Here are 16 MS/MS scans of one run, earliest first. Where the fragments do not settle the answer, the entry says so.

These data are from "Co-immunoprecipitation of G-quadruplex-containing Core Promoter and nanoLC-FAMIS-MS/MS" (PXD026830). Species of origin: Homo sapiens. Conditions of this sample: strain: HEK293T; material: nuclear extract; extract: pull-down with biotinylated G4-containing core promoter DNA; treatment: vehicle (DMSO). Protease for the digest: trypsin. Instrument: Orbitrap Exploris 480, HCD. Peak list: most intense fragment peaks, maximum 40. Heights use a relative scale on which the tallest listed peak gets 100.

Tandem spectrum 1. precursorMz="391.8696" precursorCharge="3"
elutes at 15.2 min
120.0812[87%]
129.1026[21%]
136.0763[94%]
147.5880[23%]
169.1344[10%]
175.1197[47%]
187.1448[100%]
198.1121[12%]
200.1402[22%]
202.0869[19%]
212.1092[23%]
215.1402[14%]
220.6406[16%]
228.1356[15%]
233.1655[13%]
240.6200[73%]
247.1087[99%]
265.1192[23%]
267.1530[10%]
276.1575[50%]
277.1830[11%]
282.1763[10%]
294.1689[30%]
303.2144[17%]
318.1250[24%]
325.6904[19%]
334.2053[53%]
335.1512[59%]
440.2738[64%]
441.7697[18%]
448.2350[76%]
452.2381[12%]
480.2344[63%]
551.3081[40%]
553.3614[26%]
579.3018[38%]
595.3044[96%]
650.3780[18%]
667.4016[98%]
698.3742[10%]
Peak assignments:
- y1, 175.12
- y2, 335.15
- y3, 448.24
- y4, 595.30
- b2, 294.17
- b2²⁺, 147.59
- b3²⁺, 212.11
- b4, 480.23
- b4²⁺, 240.62
- b5, 579.30
- y2-NH3, 318.13
- b2-H2O, 276.16
- a4, 452.24
- a5, 551.31
- imm(F), 120.08
Call: RHEGVFIC(cam)R, near certain
Theoretical neutral mass: 1172.5873 Da; Protein match: rRNA 2'-O-methyltransferase fibrillarin (FBL, P22087); Neutral mass: 1172.587 Da; Order not shown by the fragments: R1-H2

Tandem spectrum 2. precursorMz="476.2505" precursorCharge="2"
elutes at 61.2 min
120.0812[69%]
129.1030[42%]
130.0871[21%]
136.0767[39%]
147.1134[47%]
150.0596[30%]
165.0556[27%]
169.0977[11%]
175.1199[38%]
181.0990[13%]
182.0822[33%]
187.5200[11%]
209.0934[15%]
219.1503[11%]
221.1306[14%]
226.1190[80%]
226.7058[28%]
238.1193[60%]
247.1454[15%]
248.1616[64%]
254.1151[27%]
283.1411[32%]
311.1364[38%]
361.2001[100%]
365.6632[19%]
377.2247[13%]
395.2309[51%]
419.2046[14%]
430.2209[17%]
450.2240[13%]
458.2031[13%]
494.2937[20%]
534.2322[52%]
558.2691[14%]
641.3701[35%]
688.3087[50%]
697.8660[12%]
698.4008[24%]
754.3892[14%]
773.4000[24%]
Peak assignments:
- y1, 147.11
- y2, 248.16
- y3, 395.23
- y4, 494.29
- y5, 641.37
- b3, 254.12
- b4, 311.14
- b5, 458.20
- y1-H2O, 129.10
- y1-NH3, 130.09
- y3-H2O, 377.22
- a3, 226.12
- a4, 283.14
- int. FV-CO, 219.15
- int. FV, 247.15
- imm(F), 120.08
Call: GN(-nh3)VGFVFTK, likely
Neutral mass: 950.486 Da

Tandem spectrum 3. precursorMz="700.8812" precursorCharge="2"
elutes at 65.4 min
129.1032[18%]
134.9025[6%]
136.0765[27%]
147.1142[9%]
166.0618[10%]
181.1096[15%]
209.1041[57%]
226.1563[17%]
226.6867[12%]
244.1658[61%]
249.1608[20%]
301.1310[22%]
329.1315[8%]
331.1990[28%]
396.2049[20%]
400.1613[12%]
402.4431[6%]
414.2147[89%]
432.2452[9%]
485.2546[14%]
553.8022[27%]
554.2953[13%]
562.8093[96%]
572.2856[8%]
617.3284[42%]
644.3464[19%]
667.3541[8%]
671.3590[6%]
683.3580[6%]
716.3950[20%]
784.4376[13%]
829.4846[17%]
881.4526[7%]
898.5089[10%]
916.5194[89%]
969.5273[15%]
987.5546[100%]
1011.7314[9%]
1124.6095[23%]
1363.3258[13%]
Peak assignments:
- y1, 147.11
- y2, 244.17
- y3, 331.20
- y4, 432.25
- y6, 617.33
- y7, 716.40
- y8, 829.48
- y9, 916.52
- y10, 987.55
- y11, 1124.61
- y11²⁺, 562.81
- y12²⁺, 644.35
- b3, 414.21
- b4, 485.25
- b5, 572.29
- b7, 784.44
- b9, 969.53
- y1-H2O, 129.10
- y2-H2O, 226.16
- y9-H2O, 898.51
- y11-H2O²⁺, 553.80
- y11-NH3²⁺, 554.30
- b3-H2O, 396.20
- b6-H2O, 667.35
- a2, 249.16
- int. HA-CO, 181.11
- int. HA, 209.10
- int. YH, 301.13
- imm(Y), 136.08
Call: IYHASLVGQTSPK, near certain
Theoretical neutral mass: 1399.7460 Da; Protein match: Nucleolar protein 58 (NOP58, Q9Y2X3); Neutral mass: 1399.748 Da; Order not shown by the fragments: G8-Q9

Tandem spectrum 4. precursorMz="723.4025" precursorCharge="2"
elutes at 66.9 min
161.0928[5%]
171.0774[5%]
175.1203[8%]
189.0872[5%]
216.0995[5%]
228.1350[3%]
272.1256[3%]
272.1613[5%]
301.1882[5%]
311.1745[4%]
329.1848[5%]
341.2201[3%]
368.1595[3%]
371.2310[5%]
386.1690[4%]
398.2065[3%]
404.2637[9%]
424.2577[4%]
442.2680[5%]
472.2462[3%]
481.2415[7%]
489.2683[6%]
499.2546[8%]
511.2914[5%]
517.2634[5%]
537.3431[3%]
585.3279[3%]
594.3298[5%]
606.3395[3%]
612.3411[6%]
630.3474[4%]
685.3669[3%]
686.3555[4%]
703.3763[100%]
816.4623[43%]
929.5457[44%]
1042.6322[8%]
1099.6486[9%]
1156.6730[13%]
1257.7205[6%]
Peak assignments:
- y1, 175.12
- y3, 404.26
- y6, 703.38
- y7, 816.46
- y8, 929.55
- y9, 1042.63
- y10, 1099.65
- y11, 1156.67
- y12, 1257.72
- b2, 189.09
- b6, 517.26
- b7, 630.35
- y6-H2O, 685.37
- y6-NH3, 686.36
- b2-H2O, 171.08
- b3-H2O, 272.13
- b5-H2O, 386.17
- b6-H2O, 499.25
- b7-H2O, 612.34
- a2, 161.09
- a6, 489.27
- int. TGG, 216.10
- int. GGL, 228.14
- int. TGGL, 329.18
- int. GGLL, 341.22
Call: TSTGGLLLPSDTKR, near certain
Theoretical neutral mass: 1444.7886 Da; Protein match: X-ray repair cross-complementing protein 6 (XRCC6, P12956); Neutral mass: 1444.790 Da; Order not shown by the fragments: T1-S2, P9-D11, T12-K13

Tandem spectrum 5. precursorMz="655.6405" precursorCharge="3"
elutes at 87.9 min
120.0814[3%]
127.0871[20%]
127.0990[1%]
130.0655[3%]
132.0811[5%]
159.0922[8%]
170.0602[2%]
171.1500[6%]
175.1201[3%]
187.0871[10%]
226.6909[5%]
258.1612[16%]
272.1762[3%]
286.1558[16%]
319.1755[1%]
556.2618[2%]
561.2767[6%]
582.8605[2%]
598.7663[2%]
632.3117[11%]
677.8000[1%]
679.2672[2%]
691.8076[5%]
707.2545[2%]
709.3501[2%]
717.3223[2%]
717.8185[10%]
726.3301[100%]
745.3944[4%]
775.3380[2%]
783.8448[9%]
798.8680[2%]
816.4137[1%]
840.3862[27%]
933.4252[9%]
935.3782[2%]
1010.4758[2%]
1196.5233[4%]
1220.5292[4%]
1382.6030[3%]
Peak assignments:
- y1, 175.12
- y5, 561.28
- y6, 632.31
- y7, 745.39
- y9, 1010.48
- y10²⁺, 556.26
- y12²⁺, 677.80
- y13²⁺, 726.33
- y14²⁺, 783.84
- y15²⁺, 840.39
- y16²⁺, 933.43
- b2, 286.16
- b10, 1220.53
- y13-H2O²⁺, 717.32
- y13-NH3²⁺, 717.82
- y14-NH3²⁺, 775.34
- a2, 258.16
- imm(W), 159.09
Call: VWLDPNETNEIANANSR + a sodium ion in place of a proton (+21.982 Da) (site open), very likely
Protein match: Large ribosomal subunit protein eL19 (RPL19, P84098); Neutral mass: 1963.900 Da

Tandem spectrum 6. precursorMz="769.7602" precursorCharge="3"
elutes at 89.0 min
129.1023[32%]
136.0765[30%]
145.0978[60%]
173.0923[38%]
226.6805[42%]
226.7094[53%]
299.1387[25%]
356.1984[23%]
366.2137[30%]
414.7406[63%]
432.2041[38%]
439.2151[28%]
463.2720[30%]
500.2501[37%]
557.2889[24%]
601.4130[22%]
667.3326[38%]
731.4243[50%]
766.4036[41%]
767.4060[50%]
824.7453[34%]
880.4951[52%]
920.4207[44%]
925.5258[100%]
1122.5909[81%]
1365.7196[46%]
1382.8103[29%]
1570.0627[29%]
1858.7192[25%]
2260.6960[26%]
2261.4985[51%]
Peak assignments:
- y7, 731.42
- y7²⁺, 366.21
- y8²⁺, 414.74
- y9, 925.53
- y9²⁺, 463.27
- b8²⁺, 500.25
Call: QRQDQTLELVGLPPPPPPPAR isolated at M+1, toss-up
Neutral mass: 2306.259 Da (M+1 peak)

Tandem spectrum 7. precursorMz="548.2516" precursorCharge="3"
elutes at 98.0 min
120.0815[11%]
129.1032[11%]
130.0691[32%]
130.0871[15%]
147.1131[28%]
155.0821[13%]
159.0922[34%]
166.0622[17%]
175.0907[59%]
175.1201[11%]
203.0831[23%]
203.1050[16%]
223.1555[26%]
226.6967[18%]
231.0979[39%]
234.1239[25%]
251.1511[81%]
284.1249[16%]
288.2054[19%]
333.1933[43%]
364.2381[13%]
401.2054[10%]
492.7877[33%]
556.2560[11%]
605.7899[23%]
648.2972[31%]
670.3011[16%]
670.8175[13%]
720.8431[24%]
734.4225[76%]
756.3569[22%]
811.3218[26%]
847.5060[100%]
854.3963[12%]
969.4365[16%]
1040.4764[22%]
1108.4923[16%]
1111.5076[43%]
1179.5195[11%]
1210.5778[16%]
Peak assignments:
- y1, 147.11
- y2, 333.19
- y5, 648.30
- y8, 969.44
- y9, 1040.48
- y10, 1111.51
- y10²⁺, 556.26
- y11, 1210.58
- y11²⁺, 605.79
- y12²⁺, 670.30
- y13²⁺, 720.84
- y14²⁺, 756.36
- b2, 203.08
- b8, 811.32
- y1-H2O, 129.10
- y1-NH3, 130.09
- a2, 175.09
- int. TE-CO, 203.11
- int. TE, 231.10
- int. ATEV, 401.21
- imm(W), 159.09
Call: MATEVAADALGEEWK with a sodium ion in place of a proton (+21.982 Da); the site is not settled, very likely
Protein match: Small ribosomal subunit protein eS6 (RPS6, P62753); Neutral mass: 1641.733 Da

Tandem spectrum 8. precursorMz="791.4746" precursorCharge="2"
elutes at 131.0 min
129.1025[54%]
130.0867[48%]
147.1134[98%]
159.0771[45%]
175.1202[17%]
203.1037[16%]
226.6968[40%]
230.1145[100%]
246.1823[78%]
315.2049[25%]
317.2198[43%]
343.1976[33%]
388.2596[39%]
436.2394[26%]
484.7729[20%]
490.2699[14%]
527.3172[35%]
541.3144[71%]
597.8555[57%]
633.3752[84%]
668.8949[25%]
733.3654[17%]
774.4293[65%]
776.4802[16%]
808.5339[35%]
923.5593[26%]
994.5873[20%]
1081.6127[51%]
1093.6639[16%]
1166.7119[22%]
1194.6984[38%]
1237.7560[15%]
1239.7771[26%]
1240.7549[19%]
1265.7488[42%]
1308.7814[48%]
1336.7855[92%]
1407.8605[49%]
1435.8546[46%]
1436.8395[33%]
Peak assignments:
- y1, 147.11
- y2, 246.18
- y3, 317.22
- y4, 388.26
- y8, 808.53
- y11, 1239.78
- b2, 159.08
- b3, 230.11
- b4, 343.20
- b5, 490.27
- b7, 774.43
- b8²⁺, 436.24
- b9²⁺, 484.77
- b10, 1081.61
- b10²⁺, 541.31
- b11, 1194.70
- b11²⁺, 597.86
- b12, 1265.75
- b12²⁺, 633.38
- b13, 1336.79
- b13²⁺, 668.89
- b14, 1435.85
- y1-H2O, 129.10
- y1-NH3, 130.09
- a4, 315.20
- a11, 1166.71
- a12, 1237.76
- a13, 1308.78
- a14, 1407.86
Call: TGALFQRPPLIAAVK, near certain
Theoretical neutral mass: 1580.9402 Da; Protein match: H/ACA ribonucleoprotein complex subunit DKC1 (DKC1, O60832); Neutral mass: 1580.935 Da; Order not shown by the fragments: T1-G2, Q6-R7

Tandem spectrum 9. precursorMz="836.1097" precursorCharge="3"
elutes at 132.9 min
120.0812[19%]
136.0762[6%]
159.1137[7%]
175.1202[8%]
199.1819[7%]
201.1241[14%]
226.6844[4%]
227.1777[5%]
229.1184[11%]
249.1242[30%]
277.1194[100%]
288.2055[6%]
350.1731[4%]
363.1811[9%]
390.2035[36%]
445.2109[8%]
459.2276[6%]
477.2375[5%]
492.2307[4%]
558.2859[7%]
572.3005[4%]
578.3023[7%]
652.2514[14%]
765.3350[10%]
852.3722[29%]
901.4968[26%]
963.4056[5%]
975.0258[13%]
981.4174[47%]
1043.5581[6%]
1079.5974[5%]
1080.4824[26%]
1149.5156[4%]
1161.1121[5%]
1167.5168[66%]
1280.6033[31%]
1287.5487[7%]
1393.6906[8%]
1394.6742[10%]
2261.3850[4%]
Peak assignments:
- y1, 175.12
- y2, 288.21
- y16²⁺, 901.50
- y17²⁺, 975.03
- y18²⁺, 1043.56
- b3, 350.17
- a2, 159.11
- imm(F), 120.08
- imm(Y), 136.08
Call: SVYAHFPINVVIQENGSLVEIR with a sodium ion in place of a proton (+21.982 Da) (unlocalised), toss-up
Neutral mass: 2505.307 Da

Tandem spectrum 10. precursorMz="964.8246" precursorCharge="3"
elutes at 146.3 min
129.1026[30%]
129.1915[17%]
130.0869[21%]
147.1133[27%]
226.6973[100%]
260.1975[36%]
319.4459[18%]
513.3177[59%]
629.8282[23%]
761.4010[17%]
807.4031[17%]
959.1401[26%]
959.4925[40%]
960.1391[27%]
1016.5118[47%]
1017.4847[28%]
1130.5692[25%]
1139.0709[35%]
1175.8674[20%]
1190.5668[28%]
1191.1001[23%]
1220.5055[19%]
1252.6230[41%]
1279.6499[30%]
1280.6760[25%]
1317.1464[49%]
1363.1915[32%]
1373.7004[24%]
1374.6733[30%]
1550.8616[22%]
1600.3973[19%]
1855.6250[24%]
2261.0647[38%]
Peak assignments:
- y1, 147.11
- y2, 260.20
- y11, 1279.65
- y21²⁺, 1190.57
- b4, 513.32
- b9, 1016.51
- b14²⁺, 807.40
- b22²⁺, 1252.62
- b23²⁺, 1317.15
- b24²⁺, 1373.70
- y1-H2O, 129.10
- y1-NH3, 130.09
- parent-NH3³⁺, 959.14
Call: RKLDGETTDLQDQIAELQAQIDELK with a sodium ion in place of a proton (+21.982 Da) (unlocalised), toss-up
Neutral mass: 2891.452 Da

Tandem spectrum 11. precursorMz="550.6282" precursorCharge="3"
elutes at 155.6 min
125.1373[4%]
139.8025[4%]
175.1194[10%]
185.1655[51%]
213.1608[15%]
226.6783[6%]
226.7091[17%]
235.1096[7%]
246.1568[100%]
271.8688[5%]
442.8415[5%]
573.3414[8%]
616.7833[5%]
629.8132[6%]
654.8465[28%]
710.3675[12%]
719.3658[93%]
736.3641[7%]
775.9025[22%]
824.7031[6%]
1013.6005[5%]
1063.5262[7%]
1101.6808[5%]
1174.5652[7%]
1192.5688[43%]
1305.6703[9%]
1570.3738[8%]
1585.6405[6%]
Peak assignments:
- y1, 175.12
- y2, 246.16
- y5, 573.34
- y9, 1013.60
- y12²⁺, 654.85
- y13²⁺, 719.37
- y14²⁺, 775.90
- b2, 213.16
- y13-H2O²⁺, 710.37
- a2, 185.17
Call: VIEASDVVLEVLDAR with a sodium ion in place of a proton (+21.982 Da); the site is not settled, very likely
Protein match: Guanine nucleotide-binding protein-like 3 (GNL3, Q9BVP2); Neutral mass: 1648.863 Da

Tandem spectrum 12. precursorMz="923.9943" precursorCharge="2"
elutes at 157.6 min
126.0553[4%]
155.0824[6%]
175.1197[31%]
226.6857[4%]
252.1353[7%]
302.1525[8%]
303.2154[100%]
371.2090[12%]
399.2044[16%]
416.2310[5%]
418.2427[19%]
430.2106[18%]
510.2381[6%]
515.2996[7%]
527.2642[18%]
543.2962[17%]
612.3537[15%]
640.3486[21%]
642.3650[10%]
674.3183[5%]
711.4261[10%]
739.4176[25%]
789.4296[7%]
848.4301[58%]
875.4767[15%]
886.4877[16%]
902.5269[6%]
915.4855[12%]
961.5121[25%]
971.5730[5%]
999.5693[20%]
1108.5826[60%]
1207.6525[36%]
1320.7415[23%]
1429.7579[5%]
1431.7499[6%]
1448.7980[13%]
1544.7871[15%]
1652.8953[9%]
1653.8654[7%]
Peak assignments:
- y1, 175.12
- y2, 303.22
- y3, 418.24
- y7, 848.43
- y8, 961.51
- y9, 1108.58
- y10, 1207.65
- y11, 1320.74
- y12, 1448.80
- y14, 1652.90
- y15²⁺, 875.48
- b3, 252.14
- b4, 399.20
- b5, 527.26
- b6, 640.35
- b7, 739.42
- b8, 886.49
- b9, 999.57
- b13, 1429.76
- b14, 1544.79
- y13-H2O²⁺, 789.43
- b5-NH3, 510.24
- a4, 371.21
- a6, 612.35
- a7, 711.43
- a9, 971.57
- parent-NH3²⁺, 915.49
- int. PG, 155.08
- int. PGF, 302.15
- int. PGFQ, 430.21
- int. PGFQL, 543.30
- int. PGFQLV, 642.37
- int. PFADDK, 674.32
Call: PPGFQLVFLPFADDKR, near certain
Theoretical neutral mass: 1845.9778 Da; Protein match: X-ray repair cross-complementing protein 6 (XRCC6, P12956); Neutral mass: 1845.974 Da; Order not shown by the fragments: P10-D13

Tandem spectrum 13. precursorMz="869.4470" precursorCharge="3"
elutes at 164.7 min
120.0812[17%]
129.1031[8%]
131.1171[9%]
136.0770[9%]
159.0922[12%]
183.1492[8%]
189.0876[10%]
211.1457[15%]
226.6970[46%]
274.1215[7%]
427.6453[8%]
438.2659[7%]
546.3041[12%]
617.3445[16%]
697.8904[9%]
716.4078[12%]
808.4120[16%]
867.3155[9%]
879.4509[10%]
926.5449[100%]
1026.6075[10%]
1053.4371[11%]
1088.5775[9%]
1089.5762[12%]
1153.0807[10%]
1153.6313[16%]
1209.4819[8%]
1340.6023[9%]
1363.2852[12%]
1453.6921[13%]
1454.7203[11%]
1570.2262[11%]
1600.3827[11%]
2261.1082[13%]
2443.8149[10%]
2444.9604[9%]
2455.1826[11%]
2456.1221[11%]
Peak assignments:
- y5, 546.30
- y6, 617.34
- y7, 716.41
- y9, 926.54
- y20²⁺, 1088.58
- y21²⁺, 1153.08
- b2, 189.09
- b9, 1053.44
- b12, 1340.60
- b13, 1453.69
- b11-H2O, 1209.48
Call: TSIEDQDELSSLLQVPLVAGTVNR and a sodium ion in place of a proton (+21.982 Da), position not fixed by the fragments, toss-up
Neutral mass: 2605.319 Da

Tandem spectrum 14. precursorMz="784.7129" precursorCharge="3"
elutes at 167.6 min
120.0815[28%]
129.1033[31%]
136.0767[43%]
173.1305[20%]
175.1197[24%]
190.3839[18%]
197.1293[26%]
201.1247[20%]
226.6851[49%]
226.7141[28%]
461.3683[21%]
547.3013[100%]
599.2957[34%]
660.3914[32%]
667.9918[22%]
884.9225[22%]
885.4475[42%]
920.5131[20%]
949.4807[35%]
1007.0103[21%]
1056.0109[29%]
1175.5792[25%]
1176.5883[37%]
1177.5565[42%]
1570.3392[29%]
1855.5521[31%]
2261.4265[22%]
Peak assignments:
- y1, 175.12
- y5, 547.30
- y6, 660.39
- y9, 949.48
- y11, 1175.58
- y16²⁺, 884.92
- y19²⁺, 1056.01
- b10, 1177.56
- imm(F), 120.08
Call: QLENVLDDLDPESAMLPAGFR with a sodium ion in place of a proton (+21.982 Da); the site is not settled, toss-up
Neutral mass: 2351.117 Da

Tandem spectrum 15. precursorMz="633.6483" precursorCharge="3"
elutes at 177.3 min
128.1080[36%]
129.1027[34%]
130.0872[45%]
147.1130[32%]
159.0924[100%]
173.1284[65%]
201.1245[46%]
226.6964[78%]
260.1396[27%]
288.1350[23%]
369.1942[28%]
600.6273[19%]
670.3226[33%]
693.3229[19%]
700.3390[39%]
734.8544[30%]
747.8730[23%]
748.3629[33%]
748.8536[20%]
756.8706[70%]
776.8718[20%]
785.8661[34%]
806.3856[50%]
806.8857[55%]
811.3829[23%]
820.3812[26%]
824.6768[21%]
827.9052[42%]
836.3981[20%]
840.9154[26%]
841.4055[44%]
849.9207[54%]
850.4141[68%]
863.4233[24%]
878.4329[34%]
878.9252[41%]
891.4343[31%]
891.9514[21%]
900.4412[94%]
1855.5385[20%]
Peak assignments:
- y1, 147.11
- y12²⁺, 700.34
- y13²⁺, 756.87
- y14²⁺, 849.92
- y15²⁺, 900.44
- y15³⁺, 600.63
- b2, 201.12
- y1-H2O, 129.10
- y1-NH3, 130.09
- y13-H2O²⁺, 747.87
- y13-NH3²⁺, 748.36
- y14-H2O²⁺, 840.92
- y14-NH3²⁺, 841.41
- y15-H2O²⁺, 891.43
- b3-H2O, 369.19
- a2, 173.13
- int. TW-CO, 260.14
- int. TW, 288.14
- imm(W), 159.09
Call: VTWLVSWTENIQGSIK plus a calcium ion in place of two protons (+37.947 Da), site not determined, toss-up
Neutral mass: 1897.923 Da

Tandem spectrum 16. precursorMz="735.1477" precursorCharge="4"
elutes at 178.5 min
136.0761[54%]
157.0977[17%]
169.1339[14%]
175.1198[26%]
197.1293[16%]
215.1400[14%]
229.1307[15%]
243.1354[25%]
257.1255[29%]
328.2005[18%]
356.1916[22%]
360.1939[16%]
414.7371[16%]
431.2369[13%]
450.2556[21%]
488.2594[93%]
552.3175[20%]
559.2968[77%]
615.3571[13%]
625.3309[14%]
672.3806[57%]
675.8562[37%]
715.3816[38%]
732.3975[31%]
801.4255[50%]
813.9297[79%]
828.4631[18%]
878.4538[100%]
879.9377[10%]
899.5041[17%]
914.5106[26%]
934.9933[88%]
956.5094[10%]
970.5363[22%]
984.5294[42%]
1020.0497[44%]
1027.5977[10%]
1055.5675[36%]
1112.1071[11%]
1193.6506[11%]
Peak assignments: none
Call: not identified
Neutral mass: 2936.562 Da